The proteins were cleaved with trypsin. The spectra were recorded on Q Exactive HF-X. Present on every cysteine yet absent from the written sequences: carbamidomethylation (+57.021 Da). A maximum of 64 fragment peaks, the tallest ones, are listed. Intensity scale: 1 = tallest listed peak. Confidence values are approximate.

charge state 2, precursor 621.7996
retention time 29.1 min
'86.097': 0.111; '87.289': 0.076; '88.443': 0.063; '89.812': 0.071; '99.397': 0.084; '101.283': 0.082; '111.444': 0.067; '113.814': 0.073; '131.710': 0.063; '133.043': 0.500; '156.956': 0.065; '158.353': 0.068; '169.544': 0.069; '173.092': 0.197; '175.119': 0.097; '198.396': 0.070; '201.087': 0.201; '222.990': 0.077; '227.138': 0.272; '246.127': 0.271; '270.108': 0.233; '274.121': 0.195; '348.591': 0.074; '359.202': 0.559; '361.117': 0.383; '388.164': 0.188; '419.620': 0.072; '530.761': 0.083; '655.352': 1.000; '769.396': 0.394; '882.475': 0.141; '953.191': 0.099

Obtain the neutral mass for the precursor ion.
Multiplying (m/z − 1.00728) by 2 gives a neutral mass of 1241.585 Da.

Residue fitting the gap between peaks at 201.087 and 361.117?
The observed gap, 160.030, agrees with the residue mass of cysteine (C) with carbamidomethylation, 160.031.

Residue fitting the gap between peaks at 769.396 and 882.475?
A difference of 113.079 is observed; it matches leucine or isoleucine (L/I), residue mass 113.084.

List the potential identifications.
1) AECLNPAQPSR (99%)

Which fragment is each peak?
  655.352 y6
  359.202 y3
  133.043 imm C(cam)
  769.396 y7
  361.117 b3
  246.127 internal-CL-CO
  201.087 b2
  173.092 a2
  274.121 internal-CL
  388.164 internal-CLN
  882.475 y8
  86.097 imm L/I
  175.119 y1